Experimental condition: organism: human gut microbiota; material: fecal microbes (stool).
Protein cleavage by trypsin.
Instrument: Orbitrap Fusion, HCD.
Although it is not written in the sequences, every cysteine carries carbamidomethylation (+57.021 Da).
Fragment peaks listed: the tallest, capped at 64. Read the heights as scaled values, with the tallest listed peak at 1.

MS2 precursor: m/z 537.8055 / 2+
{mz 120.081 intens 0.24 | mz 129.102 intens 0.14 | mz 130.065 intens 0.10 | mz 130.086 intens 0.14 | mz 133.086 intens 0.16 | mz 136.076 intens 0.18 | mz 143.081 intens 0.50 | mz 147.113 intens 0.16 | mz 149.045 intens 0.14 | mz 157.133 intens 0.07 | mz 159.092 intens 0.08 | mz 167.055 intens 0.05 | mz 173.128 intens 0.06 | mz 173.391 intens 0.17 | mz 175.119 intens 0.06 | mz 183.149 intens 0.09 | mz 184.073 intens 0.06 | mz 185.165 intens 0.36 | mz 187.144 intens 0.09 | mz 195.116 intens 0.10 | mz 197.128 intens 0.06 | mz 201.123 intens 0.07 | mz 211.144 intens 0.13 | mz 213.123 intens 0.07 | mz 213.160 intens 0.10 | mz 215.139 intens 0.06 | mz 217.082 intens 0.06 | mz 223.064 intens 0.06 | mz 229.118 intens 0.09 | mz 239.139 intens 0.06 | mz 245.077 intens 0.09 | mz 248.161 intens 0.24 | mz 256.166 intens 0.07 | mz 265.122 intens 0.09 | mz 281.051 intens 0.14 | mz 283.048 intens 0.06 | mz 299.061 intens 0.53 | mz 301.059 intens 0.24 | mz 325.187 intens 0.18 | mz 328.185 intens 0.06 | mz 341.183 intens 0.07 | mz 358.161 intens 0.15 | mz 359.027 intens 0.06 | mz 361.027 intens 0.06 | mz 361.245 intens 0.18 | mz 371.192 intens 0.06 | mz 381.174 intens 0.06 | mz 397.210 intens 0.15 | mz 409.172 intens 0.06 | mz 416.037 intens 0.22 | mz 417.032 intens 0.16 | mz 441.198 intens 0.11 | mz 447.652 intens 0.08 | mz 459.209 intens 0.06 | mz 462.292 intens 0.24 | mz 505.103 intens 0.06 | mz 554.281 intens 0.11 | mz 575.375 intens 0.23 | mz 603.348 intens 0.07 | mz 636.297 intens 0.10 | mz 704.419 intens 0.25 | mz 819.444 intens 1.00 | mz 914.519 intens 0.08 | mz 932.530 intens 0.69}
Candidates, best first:
#1 (+43.01)-VLDELTLTK [85%]
Modified residues: carbamylation on the N-terminus
Chemical formula: C47H83N11O17
Share of listed intensity explained: 43%
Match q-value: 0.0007
Precursor neutral mass: 1073.596 Da
Residues whose order the peaks leave open: none
Annotation:
{mz 120.081 intens 0.24 ? | mz 129.102 intens 0.14 y1-H2O | mz 130.065 intens 0.10 ? | mz 130.086 intens 0.14 y1-NH3 | mz 133.086 intens 0.16 ? | mz 136.076 intens 0.18 ? | mz 143.081 intens 0.50 b1 | mz 147.113 intens 0.16 y1 | mz 149.045 intens 0.14 ? | mz 157.133 intens 0.07 ? | mz 159.092 intens 0.08 ? | mz 167.055 intens 0.05 ? | mz 173.128 intens 0.06 ? | mz 173.391 intens 0.17 ? | mz 175.119 intens 0.06 ? | mz 183.149 intens 0.09 ? | mz 184.073 intens 0.06 ? | mz 185.165 intens 0.36 ? | mz 187.144 intens 0.09 ? | mz 195.116 intens 0.10 ? | mz 197.128 intens 0.06 ? | mz 201.123 intens 0.07 ? | mz 211.144 intens 0.13 ? | mz 213.123 intens 0.07 ? | mz 213.160 intens 0.10 ? | mz 215.139 intens 0.06 ? | mz 217.082 intens 0.06 ? | mz 223.064 intens 0.06 ? | mz 229.118 intens 0.09 ? | mz 239.139 intens 0.06 ? | mz 245.077 intens 0.09 ? | mz 248.161 intens 0.24 y2 | mz 256.166 intens 0.07 b2 | mz 265.122 intens 0.09 ? | mz 281.051 intens 0.14 ? | mz 283.048 intens 0.06 ? | mz 299.061 intens 0.53 ? | mz 301.059 intens 0.24 ? | mz 325.187 intens 0.18 ? | mz 328.185 intens 0.06 ? | mz 341.183 intens 0.07 ? | mz 358.161 intens 0.15 int(LDE) | mz 359.027 intens 0.06 ? | mz 361.027 intens 0.06 ? | mz 361.245 intens 0.18 y3 | mz 371.192 intens 0.06 b3 | mz 381.174 intens 0.06 ? | mz 397.210 intens 0.15 ? | mz 409.172 intens 0.06 ? | mz 416.037 intens 0.22 ? | mz 417.032 intens 0.16 ? | mz 441.198 intens 0.11 ? | mz 447.652 intens 0.08 ? | mz 459.209 intens 0.06 int(DELT) | mz 462.292 intens 0.24 y4 | mz 505.103 intens 0.06 ? | mz 554.281 intens 0.11 ? | mz 575.375 intens 0.23 y5 | mz 603.348 intens 0.07 ? | mz 636.297 intens 0.10 ? | mz 704.419 intens 0.25 y6 | mz 819.444 intens 1.00 y7 | mz 914.519 intens 0.08 y8-H2O | mz 932.530 intens 0.69 y8}